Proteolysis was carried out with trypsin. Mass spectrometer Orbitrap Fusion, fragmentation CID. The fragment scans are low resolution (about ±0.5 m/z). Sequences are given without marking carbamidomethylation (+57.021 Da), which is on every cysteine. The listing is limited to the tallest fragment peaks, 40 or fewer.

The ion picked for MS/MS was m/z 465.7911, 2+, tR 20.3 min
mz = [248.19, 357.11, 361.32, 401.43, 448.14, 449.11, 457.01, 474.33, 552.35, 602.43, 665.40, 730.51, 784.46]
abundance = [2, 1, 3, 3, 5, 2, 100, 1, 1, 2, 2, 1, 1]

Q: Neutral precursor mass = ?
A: The expression (m/z − 1.00728) × 2 evaluates to 929.568 Da.

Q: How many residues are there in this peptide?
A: Number of residues: 8.

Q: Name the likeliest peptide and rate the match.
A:
1. EAQKILTK (confident)

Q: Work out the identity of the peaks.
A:
457.01,parent-H2O²⁺
401.43,y7²⁺
361.32,y3
248.19,y2
602.43,y5
665.40,b6-H2O
552.35,b5-H2O

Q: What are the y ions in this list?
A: y2, y3, y5 and y7.

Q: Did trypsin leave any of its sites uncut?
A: 1, after K4.